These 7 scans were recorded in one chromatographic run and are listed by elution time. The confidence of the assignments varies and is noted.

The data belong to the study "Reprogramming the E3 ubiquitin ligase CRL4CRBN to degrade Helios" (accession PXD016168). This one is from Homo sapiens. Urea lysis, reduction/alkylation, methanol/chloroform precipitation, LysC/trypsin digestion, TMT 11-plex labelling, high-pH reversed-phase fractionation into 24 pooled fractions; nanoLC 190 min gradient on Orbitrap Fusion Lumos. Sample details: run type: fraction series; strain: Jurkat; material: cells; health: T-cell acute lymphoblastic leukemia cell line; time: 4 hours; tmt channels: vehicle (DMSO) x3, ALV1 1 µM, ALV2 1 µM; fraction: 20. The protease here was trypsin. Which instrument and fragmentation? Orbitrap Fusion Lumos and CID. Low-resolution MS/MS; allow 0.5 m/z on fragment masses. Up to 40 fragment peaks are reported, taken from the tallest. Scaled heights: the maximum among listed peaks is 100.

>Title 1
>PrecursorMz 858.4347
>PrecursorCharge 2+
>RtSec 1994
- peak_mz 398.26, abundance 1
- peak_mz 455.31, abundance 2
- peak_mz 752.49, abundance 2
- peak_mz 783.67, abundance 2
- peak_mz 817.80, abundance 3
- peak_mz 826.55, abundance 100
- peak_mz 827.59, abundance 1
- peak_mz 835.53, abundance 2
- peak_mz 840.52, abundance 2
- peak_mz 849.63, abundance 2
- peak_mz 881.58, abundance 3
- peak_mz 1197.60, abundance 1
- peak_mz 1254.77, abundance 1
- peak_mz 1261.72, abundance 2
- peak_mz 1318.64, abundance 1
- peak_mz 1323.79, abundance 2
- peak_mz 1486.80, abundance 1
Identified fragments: 835.53 [y_7], 455.31 [b_3 +(tmt)-PAG], 752.49 [b_6 +PTV], 881.58 [b_7 +E], 1323.79 [b_11]
Ranking:
1) (tmt)-PAGPTVEQQGEM(ox)AR (90%)
Error: +2.2 ppm

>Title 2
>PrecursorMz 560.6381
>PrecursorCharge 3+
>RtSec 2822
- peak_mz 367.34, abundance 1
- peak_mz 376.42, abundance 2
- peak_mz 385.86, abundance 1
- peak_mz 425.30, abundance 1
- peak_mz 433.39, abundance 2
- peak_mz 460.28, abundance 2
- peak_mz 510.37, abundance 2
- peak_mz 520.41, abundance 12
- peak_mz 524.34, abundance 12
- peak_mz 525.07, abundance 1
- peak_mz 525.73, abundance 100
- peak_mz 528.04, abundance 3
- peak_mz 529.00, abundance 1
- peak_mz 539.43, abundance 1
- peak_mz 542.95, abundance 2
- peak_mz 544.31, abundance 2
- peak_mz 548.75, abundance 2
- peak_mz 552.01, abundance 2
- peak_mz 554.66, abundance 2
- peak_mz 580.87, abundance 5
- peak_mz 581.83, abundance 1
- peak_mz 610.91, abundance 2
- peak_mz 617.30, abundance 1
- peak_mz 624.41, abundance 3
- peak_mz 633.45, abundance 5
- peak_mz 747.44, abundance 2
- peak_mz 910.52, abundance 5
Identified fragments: 376.42 [y_1 +K(tmt)], 433.39 [y_2 +G], 520.41 [y_3 +S], 633.45 [y_4 +I], 747.44 [b_5], 910.52 [b_6 +Y], 524.34 [b_7++ +H], 580.87 [b_8++ +I], 624.41 [b_9++ +S], 544.31 [b_3-NH3]
Ranking:
1) (tmt)-DN(deam)TSVYHISGK(tmt) (95%)
Error: -0.4 ppm

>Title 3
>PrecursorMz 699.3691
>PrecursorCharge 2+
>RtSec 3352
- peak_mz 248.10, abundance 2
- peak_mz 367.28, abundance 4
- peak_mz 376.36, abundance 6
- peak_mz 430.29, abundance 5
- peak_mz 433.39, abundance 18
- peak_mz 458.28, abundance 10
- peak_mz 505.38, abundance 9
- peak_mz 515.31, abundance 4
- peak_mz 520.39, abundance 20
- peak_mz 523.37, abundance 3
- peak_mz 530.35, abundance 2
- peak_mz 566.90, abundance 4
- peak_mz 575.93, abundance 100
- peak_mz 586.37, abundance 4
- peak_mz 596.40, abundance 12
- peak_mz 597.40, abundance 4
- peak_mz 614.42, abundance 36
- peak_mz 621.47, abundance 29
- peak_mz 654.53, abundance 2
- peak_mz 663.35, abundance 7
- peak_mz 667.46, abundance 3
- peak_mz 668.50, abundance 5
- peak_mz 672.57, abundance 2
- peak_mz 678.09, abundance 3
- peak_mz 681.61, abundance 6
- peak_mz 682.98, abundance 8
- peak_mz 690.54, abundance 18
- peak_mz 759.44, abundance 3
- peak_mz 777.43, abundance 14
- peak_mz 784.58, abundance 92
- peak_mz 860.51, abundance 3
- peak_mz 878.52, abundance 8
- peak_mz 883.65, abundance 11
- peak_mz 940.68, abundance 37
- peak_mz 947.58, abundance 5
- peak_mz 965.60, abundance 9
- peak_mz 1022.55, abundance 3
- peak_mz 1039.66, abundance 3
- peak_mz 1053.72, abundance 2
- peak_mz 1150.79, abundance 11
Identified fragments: 376.36 [y_1 +K(tmt)], 433.39 [y_2 +G], 520.39 [y_3 +S], 621.47 [y_4 +T], 784.58 [y_5 +Y], 883.65 [y_6 +V], 940.68 [y_7 +G], 1053.72 [y_8 +I], 1150.79 [y_9 +P], 575.93 [y_9++], 248.10 [b_2 +C(cam)S], 458.28 [b_4 +PI], 515.31 [b_5 +G], 614.42 [b_6 +V], 777.43 [b_7 +Y], 878.52 [b_8 +T], 965.60 [b_9 +S], 1022.55 [b_10 +G], 566.90 [y_9-H2O++], 596.40 [b_6-H2O], 759.44 [b_7-H2O], 860.51 [b_8-H2O], 947.58 [b_9-H2O], 430.29 [a_4], 586.37 [a_6], 690.54 [precursor-H2O++]
Ranking:
1) C(cam)SPIGVYTSGK(tmt) (99%)
Error: +0.9 ppm

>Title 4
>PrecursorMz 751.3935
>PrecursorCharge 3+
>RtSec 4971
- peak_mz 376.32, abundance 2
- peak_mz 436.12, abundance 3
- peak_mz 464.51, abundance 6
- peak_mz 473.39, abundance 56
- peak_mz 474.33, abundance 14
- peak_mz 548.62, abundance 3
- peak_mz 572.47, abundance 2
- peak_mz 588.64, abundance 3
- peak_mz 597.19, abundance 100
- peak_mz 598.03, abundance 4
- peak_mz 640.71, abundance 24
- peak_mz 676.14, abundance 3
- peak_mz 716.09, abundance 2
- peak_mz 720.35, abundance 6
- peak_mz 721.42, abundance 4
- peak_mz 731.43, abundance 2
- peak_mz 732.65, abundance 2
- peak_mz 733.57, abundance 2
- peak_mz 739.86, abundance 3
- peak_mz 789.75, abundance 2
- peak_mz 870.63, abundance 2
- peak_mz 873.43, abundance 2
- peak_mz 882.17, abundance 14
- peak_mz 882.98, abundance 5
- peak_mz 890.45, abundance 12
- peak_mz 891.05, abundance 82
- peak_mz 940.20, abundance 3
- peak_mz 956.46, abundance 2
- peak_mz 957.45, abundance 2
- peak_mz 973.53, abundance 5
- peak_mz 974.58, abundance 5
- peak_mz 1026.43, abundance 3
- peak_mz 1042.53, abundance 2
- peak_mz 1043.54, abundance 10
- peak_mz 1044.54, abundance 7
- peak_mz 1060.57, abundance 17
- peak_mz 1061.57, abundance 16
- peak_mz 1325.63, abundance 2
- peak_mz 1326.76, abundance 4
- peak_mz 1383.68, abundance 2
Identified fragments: 376.32 [y_1 +K(tmt)], 473.39 [y_2 +P], 572.47 [y_3 +V], 870.63 [y_6 +PSN], 436.12 [y_6++], 464.51 [y_7++ +G], 548.62 [y_9++ +PA], 597.19 [y_10++ +P], 640.71 [y_11++ +S], 676.14 [y_12++ +A], 731.43 [b_6], 973.53 [b_9 +GNA], 1060.57 [b_10 +S], 1325.63 [b_13 +PPA], 890.45 [b_18++], 956.46 [b_9-NH3], 1042.53 [b_10-H2O], 1043.54 [b_10-NH3], 474.33 [y_2 isotope], 1044.54 [b_10-NH3 isotope]
Ranking:
1) NLFNNQGNASPPAGPSNVPK(tmt) (99%)
Error: +1.7 ppm

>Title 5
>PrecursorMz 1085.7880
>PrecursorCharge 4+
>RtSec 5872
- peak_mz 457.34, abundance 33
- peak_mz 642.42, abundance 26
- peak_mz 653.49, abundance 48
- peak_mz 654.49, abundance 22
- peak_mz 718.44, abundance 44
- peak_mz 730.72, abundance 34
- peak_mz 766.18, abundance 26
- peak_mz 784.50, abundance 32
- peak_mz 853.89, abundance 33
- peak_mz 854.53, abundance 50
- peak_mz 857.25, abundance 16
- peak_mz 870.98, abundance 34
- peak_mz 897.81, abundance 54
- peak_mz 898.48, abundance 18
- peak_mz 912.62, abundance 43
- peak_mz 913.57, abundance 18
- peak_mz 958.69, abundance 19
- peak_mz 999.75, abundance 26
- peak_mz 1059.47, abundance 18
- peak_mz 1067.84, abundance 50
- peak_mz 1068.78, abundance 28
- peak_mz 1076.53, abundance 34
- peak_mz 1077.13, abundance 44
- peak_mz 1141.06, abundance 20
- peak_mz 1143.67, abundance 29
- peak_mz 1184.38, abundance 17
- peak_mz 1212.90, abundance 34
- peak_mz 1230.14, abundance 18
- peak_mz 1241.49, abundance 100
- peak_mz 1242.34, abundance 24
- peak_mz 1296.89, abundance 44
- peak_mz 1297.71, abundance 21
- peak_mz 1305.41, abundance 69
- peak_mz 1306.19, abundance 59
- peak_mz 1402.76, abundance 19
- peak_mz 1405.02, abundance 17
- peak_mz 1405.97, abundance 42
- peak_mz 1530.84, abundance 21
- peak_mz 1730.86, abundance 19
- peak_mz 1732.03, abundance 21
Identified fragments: 642.42 [y_3 +HEK(tmt)], 853.89 [y_13++], 999.75 [y_16++ +GFS], 1076.53 [y_18++ +PG], 1141.06 [y_19++ +Q], 1184.38 [y_20++ +S], 1212.90 [y_21++ +G], 1241.49 [y_22++ +G], 1305.41 [y_23++ +Q], 1405.02 [y_25++ +SI], 457.34 [b_2 +(tmt)-QV], 653.49 [b_4 +PV], 784.50 [b_5 +M], 912.62 [b_6 +Q], 1402.76 [b_11], 1530.84 [b_13 +GA], 766.18 [b_13++], 1730.86 [b_15 +SI], 958.69 [b_17++ +QG], 654.49 [b_4 isotope], 913.57 [b_6 isotope], 1732.03 [b_15 isotope]
Ranking:
1) (tmt)-QVPVMQGTGM(ox)QGASIQGGSQPGGFSPGQNQVTPQDHEK(tmt) at M+1 (70%)
2) (tmt)-QVPVMQGTGM(ox)QGASIQGGSQPGGFSPGQN(deam)QVTPQDHEK(tmt) (5%)

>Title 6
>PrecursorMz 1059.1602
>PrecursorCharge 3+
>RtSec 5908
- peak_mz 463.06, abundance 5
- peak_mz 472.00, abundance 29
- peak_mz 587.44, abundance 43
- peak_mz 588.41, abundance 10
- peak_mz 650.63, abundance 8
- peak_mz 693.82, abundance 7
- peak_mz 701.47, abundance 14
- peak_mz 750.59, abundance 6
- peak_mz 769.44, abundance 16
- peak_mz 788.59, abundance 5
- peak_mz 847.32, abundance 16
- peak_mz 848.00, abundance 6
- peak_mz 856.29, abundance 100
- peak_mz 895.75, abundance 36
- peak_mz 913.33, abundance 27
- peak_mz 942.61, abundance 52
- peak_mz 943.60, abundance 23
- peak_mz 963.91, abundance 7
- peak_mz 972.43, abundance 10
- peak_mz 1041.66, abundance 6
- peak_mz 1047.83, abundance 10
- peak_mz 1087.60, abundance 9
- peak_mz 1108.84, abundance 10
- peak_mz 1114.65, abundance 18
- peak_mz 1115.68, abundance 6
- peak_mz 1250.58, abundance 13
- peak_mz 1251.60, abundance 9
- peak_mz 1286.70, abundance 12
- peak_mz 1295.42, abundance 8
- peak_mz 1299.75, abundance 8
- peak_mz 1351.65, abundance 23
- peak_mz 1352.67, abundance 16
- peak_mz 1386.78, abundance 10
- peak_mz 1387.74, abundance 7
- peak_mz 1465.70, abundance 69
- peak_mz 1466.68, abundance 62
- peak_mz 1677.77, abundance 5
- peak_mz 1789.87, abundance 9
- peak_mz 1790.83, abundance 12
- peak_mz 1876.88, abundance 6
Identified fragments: 587.44 [y_3 +PNK(tmt)], 701.47 [y_4 +N], 788.59 [y_5 +S], 942.61 [y_7 +PG], 472.00 [y_7++], 1114.65 [y_9 +GD], 1299.75 [y_11 +GQ], 650.63 [y_11++], 1386.78 [y_12 +S], 693.82 [y_12++], 750.59 [y_13++ +L], 856.29 [y_15++ +PN], 913.33 [y_16++ +N], 963.91 [y_17++ +T], 972.43 [b_6], 1087.60 [b_7 +D], 1250.58 [b_8 +Y], 1351.65 [b_9 +T], 1465.70 [b_10 +N], 1789.87 [b_13 +PNL], 895.75 [b_13++], 1876.88 [b_14 +S], 769.44 [b_5-NH3], 1108.84 [b_18-H2O++], 847.32 [y_15-H2O++ or y_15-NH3++], 588.41 [y_3 isotope], 943.60 [y_7 isotope], 1115.68 [y_9 isotope], 1251.60 [b_8 isotope], 1352.67 [b_9 isotope], 1387.74 [y_12 isotope], 1466.68 [b_10 isotope], 1790.83 [b_13 isotope]
Ranking:
1) (tmt)-N(-nh3)DQDTWDYTNPNLSGQGDPGSNPNK(tmt) (50%)
2) (tmt)-NDQ(-nh3)DTWDYTNPNLSGQGDPGSNPNK(tmt) (20%)
Positional isomers that this scan does not fully resolve.

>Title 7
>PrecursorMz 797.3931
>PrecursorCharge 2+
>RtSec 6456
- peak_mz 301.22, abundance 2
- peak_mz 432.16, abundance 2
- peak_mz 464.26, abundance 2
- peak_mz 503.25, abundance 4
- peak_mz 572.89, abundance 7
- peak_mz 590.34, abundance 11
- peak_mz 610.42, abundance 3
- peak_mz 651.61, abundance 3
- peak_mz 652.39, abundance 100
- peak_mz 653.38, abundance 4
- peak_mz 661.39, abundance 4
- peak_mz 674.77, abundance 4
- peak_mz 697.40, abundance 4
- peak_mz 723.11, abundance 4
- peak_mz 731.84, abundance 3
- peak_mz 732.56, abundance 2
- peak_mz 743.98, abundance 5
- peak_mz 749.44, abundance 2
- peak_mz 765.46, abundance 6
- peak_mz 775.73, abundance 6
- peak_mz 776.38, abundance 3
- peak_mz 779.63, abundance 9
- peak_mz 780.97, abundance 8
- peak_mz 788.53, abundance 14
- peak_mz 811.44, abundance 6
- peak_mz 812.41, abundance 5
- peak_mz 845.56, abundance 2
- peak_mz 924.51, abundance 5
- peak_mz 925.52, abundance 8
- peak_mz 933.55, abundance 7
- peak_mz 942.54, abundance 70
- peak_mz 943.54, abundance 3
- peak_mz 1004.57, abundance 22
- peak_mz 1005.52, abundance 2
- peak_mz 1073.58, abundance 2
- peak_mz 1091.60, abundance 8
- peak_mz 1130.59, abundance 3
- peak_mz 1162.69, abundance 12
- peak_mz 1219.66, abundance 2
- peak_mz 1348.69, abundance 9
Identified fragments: 432.16 [y_4], 590.34 [y_6 +SA], 661.39 [y_7 +A], 845.56 [y_9 +PS], 942.54 [y_10 +P], 1130.59 [y_12 +GM], 301.22 [b_1 +(tmt)-A], 464.26 [b_2 +Y], 652.39 [b_4 +GM], 749.44 [b_5 +P], 933.55 [b_7 +PS], 1004.57 [b_8 +A], 1091.60 [b_9 +S], 1162.69 [b_10 +A], 1219.66 [b_11 +G], 1348.69 [b_12 +Q(deam)], 924.51 [y_10-H2O], 925.52 [y_10-NH3], 788.53 [precursor-H2O++], 653.38 [b_4 isotope], 943.54 [y_10 isotope], 1005.52 [b_8 isotope]
Ranking:
1) (tmt)-AYGMPPSASAGQ(deam)NL (85%)
2) (tmt)-AYGMPPSASAGQN(deam)L (10%)
Positional isomers that this scan does not fully resolve.
Error: +0.6 ppm